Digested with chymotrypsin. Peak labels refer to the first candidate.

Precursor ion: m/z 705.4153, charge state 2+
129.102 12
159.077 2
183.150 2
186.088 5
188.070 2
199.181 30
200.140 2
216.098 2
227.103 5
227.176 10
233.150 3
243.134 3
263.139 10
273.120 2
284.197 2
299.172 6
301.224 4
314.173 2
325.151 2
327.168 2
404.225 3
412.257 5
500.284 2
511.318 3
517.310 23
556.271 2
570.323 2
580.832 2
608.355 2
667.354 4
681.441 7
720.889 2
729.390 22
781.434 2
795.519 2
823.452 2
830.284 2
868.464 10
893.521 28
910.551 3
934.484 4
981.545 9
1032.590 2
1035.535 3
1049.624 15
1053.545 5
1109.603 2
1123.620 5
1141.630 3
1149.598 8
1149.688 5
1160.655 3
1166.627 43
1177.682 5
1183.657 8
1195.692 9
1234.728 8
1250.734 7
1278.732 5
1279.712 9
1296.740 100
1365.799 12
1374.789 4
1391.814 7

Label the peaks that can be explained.
186.088 internal GQ; 199.181 a2; 227.176 b2; 233.150 y2; 284.197 b3; 299.172 internal IGQ; 412.257 b4; 500.284 y4-NH3; 517.310 y4; 580.832 b10-NH3²⁺; 681.441 b6; 729.390 y6; 868.464 y7-NH3; 893.521 b8; 981.545 y8-NH3; 1032.590 b9-NH3; 1049.624 b9; 1109.603 y9-NH3; 1149.688 a10; 1160.655 b10-NH3; 1166.627 y10-NH3; 1177.682 b10; 1183.657 y10; 1250.734 a11; 1278.732 b11; 1279.712 y11-NH3; 1296.740 y11

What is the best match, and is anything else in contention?
  IIGQIRPDRQTL: 99%

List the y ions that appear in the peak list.
y2, y4, y6, y10 and y11.